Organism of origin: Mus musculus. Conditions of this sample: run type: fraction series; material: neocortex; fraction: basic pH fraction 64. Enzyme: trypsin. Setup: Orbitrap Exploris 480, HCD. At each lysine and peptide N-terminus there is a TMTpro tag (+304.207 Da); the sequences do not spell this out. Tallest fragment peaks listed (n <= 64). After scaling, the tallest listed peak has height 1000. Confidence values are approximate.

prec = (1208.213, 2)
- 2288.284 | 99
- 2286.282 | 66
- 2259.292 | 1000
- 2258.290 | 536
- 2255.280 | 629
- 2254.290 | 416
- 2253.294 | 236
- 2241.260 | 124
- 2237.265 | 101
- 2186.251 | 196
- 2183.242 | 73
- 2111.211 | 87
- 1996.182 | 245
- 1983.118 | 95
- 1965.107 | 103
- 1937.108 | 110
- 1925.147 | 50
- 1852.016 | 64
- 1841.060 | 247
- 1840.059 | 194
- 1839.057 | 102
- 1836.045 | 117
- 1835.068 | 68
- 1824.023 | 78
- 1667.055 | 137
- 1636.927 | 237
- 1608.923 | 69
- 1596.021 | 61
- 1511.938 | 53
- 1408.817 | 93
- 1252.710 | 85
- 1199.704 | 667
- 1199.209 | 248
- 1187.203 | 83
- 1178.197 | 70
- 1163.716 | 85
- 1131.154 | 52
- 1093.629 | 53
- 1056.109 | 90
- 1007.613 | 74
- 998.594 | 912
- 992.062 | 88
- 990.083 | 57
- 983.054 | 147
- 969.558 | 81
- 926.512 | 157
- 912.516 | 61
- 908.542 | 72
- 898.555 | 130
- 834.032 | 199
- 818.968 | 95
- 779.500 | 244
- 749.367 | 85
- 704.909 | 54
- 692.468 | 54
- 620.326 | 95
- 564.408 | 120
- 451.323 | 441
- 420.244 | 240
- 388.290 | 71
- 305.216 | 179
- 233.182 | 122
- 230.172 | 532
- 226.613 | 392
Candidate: DAEEAKRVESQLK
P(correct): 99%
Competing matches: none close
Modified residues: only the fixed ones; Formula: C86[13C]21H182N22[15N]6O33; Calculated monoisotopic mass: 2414.3951 Da; Explained intensity: 48%; Cleavages seen: 12 of 12; Protein: Aspartate aminotransferase, mitochondrial (Got2, P05202); Species: Mus musculus; Observed mass: 2414.411 Da; Order taken from the database: none
Explained peaks:
- 2288.284 | 99 [none]
- 2286.282 | 66 [none]
- 2259.292 | 1000 [none]
- 2258.290 | 536 [none]
- 2255.280 | 629 [none]
- 2254.290 | 416 [none]
- 2253.294 | 236 [none]
- 2241.260 | 124 [none]
- 2237.265 | 101 [none]
- 2186.251 | 196 [none]
- 2183.242 | 73 [none]
- 2111.211 | 87 [none]
- 1996.182 | 245 [y12]
- 1983.118 | 95 [none]
- 1965.107 | 103 [b12]
- 1937.108 | 110 [a12]
- 1925.147 | 50 [y11]
- 1852.016 | 64 [b11]
- 1841.060 | 247 [none]
- 1840.059 | 194 [none]
- 1839.057 | 102 [none]
- 1836.045 | 117 [none]
- 1835.068 | 68 [none]
- 1824.023 | 78 [a11]
- 1667.055 | 137 [y9]
- 1636.927 | 237 [b9]
- 1608.923 | 69 [a9]
- 1596.021 | 61 [y8]
- 1511.938 | 53 [none]
- 1408.817 | 93 [b7]
- 1252.710 | 85 [b6]
- 1199.704 | 667 [p-NH3(2+)]
- 1199.209 | 248 [p-H2O(2+)]
- 1187.203 | 83 [none]
- 1178.197 | 70 [none]
- 1163.716 | 85 [y7]
- 1131.154 | 52 [none]
- 1093.629 | 53 [none]
- 1056.109 | 90 [none]
- 1007.613 | 74 [y6]
- 998.594 | 912 [y12(2+)]
- 992.062 | 88 [none]
- 990.083 | 57 [y12-NH3(2+)]
- 983.054 | 147 [b12(2+)]
- 969.558 | 81 [none]
- 926.512 | 157 [b11(2+)]
- 912.516 | 61 [none]
- 908.542 | 72 [y5]
- 898.555 | 130 [y10(2+)]
- 834.032 | 199 [y9(2+)]
- 818.968 | 95 [b9(2+)]
- 779.500 | 244 [y4]
- 749.367 | 85 [b4]
- 704.909 | 54 [b7(2+)]
- 692.468 | 54 [y3]
- 620.326 | 95 [b3]
- 564.408 | 120 [y2]
- 451.323 | 441 [y1]
- 420.244 | 240 [b1]
- 388.290 | 71 [none]
- 305.216 | 179 [intact tag]
- 233.182 | 122 [none]
- 230.172 | 532 [none]
- 226.613 | 392 [none]